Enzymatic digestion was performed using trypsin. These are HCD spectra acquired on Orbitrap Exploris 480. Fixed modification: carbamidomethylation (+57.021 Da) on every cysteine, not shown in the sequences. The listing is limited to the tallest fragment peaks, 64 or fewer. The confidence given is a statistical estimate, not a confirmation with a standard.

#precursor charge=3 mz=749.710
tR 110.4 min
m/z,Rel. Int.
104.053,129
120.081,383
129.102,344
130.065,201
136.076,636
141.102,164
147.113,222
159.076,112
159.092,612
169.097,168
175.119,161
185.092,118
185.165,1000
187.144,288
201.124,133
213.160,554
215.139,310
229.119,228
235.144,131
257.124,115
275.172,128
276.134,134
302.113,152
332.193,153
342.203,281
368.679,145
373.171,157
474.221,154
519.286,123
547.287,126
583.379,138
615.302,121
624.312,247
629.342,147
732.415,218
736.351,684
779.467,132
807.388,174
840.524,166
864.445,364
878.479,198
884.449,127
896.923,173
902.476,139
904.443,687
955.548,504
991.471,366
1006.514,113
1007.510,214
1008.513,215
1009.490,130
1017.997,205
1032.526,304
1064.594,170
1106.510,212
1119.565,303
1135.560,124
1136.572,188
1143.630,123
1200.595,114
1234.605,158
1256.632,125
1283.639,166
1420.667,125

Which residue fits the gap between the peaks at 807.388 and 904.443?
The distance between the peaks is 97.055, which fits the residue mass of proline (P), 97.053.

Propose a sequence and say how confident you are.
KIVELSGLDWDSPAPFTEDK
Assignment confidence: strong

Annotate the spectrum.
ion	m/z
y8+	904.443
y6+	736.351
W immonium	159.092
b9+	955.548
F immonium	120.081
y9+	991.471
y1-H2O+	129.102
int(IVE)	342.203
y1+	147.113
y10+	1106.510
y7+	807.388
b8+	840.524
y3-H2O+	373.171
y4-H2O+	474.221
y6++	368.679
b5+	583.379

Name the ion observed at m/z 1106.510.
That peak, m/z 1106.510, is y10+: the last 10 residues (DSPAPFTEDK), charge 1+.

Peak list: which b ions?
b5, b8 and b9.

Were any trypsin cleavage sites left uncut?
The count is 1, after K1.